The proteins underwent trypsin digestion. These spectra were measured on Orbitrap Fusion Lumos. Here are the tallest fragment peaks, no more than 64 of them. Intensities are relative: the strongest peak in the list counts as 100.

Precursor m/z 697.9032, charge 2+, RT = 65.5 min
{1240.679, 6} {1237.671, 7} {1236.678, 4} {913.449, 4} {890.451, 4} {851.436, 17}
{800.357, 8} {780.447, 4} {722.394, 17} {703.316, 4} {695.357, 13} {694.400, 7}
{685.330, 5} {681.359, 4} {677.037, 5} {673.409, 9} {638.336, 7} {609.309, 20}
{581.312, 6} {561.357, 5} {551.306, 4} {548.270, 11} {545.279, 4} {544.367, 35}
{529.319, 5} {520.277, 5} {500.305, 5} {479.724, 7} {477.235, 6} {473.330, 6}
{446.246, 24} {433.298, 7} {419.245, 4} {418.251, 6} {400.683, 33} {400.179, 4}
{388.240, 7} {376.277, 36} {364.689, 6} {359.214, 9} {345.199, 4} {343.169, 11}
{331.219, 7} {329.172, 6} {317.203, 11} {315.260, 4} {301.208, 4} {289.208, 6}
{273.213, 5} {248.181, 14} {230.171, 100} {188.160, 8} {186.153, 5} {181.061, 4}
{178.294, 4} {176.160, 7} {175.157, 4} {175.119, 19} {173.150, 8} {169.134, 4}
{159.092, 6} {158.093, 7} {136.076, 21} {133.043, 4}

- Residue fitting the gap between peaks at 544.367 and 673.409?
  Gap of 129.042 observed, consistent with residue mass 129.043 for glutamate (E).

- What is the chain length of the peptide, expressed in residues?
  The peptide is 8 residues long.

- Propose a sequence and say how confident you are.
  #1 (tmt)-SEYIEPAK(tmt)	confident

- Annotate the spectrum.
  230.171 cleaved tag; 376.277 y1; 544.367 y3; 446.246 b2; 136.076 imm(Y); 609.309 b3; 722.394 b4; 851.436 b5; 317.203 b1; 673.409 y4; 694.400 a4; 289.208 a1; 418.251 a2; 581.312 a3

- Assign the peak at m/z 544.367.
  m/z: 544.367 | Ion: y3 | Description: the last 3 residues (PAK), charge 1+

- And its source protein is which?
  Protein virilizer homolog (Virma, A2AIV2), residues 1605 to 1612.

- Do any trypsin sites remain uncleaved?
  The peptide contains none.